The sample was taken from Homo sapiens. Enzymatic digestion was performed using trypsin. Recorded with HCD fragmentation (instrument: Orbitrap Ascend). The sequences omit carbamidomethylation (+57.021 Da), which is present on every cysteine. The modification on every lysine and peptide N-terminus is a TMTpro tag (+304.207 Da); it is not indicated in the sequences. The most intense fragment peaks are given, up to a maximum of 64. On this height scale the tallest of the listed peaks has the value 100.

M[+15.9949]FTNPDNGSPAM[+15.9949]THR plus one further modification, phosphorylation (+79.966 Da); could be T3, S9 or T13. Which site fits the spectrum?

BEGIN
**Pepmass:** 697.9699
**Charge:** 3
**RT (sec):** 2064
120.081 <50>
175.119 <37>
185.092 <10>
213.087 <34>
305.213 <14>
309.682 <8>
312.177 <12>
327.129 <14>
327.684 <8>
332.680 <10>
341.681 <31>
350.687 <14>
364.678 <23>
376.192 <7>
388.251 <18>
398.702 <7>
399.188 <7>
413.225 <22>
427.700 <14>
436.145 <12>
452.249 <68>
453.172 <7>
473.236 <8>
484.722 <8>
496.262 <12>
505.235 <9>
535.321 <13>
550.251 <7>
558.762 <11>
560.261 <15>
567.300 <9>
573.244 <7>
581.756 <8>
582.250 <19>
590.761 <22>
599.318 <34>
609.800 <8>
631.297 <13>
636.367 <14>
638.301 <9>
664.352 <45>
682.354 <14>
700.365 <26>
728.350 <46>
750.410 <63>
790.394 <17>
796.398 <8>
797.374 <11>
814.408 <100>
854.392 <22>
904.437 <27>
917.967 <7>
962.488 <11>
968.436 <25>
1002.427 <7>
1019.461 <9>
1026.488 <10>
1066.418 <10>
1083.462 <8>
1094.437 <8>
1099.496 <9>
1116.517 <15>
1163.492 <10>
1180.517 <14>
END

y6^2+ at 364.678, y3 at 413.225 and y6 at 728.350 can be matched with the modification on S9, but not with it on T13. For b3 at 700.365, b4 at 814.408 and b6 at 1026.488, S9 gives a match and placement on T3 gives none. Localized to S9: M[+15.9949]FTNPDNGS[+79.9663]PAM[+15.9949]THR.

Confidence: secure
Annotated peaks: 175.119 y1 | 312.177 y2 | 413.225 y3 | 560.261 y4 | 631.297 y5 | 728.350 y6 | 364.678 y6^2+ | 1066.418 y9 | 452.249 b1 | 599.318 b2 | 700.365 b3 | 814.408 b4 | 1026.488 b6 | 496.262 y4-CH4SO | 567.300 y5-CH4SO | 664.352 y6-CH4SO | 332.680 y6-CH4SO^2+ | 399.188 y7-H3PO4^2+ | 854.392 y8-H3PO4 | 427.700 y8-H3PO4^2+ | 968.436 y9-H3PO4 | 484.722 y9-H3PO4^2+ | 1083.462 y10-H3PO4 | 590.761 y11-H3PO4^2+ | 535.321 b2-CH4SO | 636.367 b3-CH4SO | 682.354 b3-H2O | 750.410 b4-CH4SO | 796.398 b4-H2O | 797.374 b4-NH3 | 962.488 b6-CH4SO | 1180.517 b8-NH3 | 185.092 int PD-CO | 213.087 int PD | 327.129 int NPD | 120.081 imm F | 305.213 intact tag